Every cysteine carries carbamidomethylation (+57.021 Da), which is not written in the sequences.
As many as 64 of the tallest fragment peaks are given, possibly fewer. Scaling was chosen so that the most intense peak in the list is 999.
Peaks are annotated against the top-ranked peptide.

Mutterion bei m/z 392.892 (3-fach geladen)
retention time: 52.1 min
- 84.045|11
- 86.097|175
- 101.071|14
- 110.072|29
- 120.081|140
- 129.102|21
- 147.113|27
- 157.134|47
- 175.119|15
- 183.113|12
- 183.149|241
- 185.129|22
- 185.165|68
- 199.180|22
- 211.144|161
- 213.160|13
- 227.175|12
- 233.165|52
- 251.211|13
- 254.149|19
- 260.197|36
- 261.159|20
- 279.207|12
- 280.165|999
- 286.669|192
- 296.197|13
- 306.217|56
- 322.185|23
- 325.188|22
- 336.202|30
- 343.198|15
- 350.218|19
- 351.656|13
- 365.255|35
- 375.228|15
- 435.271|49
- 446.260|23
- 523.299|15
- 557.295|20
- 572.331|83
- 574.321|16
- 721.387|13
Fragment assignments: 147.11 (y1), 260.20 (y2), 375.23 (y3), 446.26 (y4), 574.32 (y5), 721.39 (y6), 185.13 (b2), 343.20 (b4), 129.10 (y1-H2O), 557.30 (y5-NH3), 325.19 (b4-H2O), 157.13 (a2), 84.05 (immonium Q-NH3), 86.10 (immonium L/I), 101.07 (immonium Q), 120.08 (immonium F)
Likeliest peptide: AIASLFQADLK [high, 99%]
Modified residues: none | Formula: C54H89N13O16 | Calculated mass: 1175.6550 Da | Share of listed intensity explained: 22% | Bonds covered: 8 of 10 | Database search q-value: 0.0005 | From protein: Apolipophorin (PSYICH_LOCUS3168, A0A9P0CET2) | Location: 141-151 | Precursor neutral mass: 1175.654 Da | Order taken from the database: A1-I2, A3-S4

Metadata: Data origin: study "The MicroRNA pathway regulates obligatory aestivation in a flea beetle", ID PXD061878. Derived from Psylliodes chrysocephalus. Recorded for this sample: material: whole body, adult females (pool of 4). Enzyme: trypsin. Recorded with HCD fragmentation (instrument: Q Exactive).